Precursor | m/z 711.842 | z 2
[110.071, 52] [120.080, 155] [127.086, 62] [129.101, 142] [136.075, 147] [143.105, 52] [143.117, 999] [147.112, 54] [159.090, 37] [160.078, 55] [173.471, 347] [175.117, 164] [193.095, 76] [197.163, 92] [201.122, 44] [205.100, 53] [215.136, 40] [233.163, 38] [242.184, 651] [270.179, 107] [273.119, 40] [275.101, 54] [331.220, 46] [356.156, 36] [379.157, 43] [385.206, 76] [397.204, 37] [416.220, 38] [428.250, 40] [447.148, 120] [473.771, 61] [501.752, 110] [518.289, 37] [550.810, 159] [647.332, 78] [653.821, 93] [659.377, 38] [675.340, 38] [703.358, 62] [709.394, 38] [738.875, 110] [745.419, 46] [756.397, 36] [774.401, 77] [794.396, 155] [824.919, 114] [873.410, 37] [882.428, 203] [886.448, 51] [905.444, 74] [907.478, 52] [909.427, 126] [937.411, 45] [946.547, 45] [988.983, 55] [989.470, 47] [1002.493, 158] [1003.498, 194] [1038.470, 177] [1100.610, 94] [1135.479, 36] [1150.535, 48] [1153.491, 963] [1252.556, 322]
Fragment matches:
F immonium	120.080
a_1	143.117
y_1	175.117
internal-LT	215.136
a_2	242.184
b_2	270.179
b_3	385.206
y_4	518.289
y_5	647.332
y_6	794.396
y_7	909.427
y_8	1038.470
y_9-H2O	1135.479
y_9	1153.491
y_10	1252.556
Proposed sequence: [+57.0215]-IVDEDFELTER (moderate)

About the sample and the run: The sample analysed here came from Labeo rohita. SDS lysis, FASP trypsin digestion, C18 tip cleanup; 1 ug peptides on Easy-nLC 1200 with Orbitrap Fusion, 120 min gradient, DDA, label-free quantification. Proteins were digested with trypsin. For these measurements the instrument was Orbitrap Fusion and fragmentation was done by HCD.